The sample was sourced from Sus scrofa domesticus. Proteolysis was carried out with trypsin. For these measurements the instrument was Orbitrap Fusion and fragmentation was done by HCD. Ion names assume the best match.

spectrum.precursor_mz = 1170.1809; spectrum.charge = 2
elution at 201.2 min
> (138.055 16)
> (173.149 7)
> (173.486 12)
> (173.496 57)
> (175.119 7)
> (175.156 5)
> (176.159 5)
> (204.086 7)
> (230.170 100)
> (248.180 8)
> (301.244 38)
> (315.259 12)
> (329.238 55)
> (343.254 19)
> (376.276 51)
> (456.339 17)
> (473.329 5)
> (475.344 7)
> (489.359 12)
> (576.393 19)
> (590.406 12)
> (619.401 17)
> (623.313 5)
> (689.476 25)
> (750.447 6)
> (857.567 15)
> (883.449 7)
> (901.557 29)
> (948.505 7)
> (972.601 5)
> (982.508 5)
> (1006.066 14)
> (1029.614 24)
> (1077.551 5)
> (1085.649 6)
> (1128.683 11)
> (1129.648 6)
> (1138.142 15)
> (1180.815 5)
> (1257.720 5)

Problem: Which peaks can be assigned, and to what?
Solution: y1 +K(tmt) at 376.276; y2 +L at 489.359; y3 +T at 590.406; y4 +V at 689.476; y6 +PD at 901.557; y7 +A at 972.601; y8 +G at 1029.614; y9 +V at 1128.683; y10 +E at 1257.720; y19 2+ at 1006.066; b1 +(tmt)-V at 329.238; a1 at 301.244; tag ion at 230.170

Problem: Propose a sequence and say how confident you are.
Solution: (tmt)-VPGLGGTGTLEVGAPDVTLK(tmt) (near certain)
Probably mixed in: (tmt)-ILYMM(ox)DEINNPALTVK(tmt), 2+, precursor 1170.14. Ions: b2 at 456.339; y2 at 475.344; y3 at 576.393; b3 at 619.401; b4 at 750.447; y6 at 857.567; y8 at 1085.649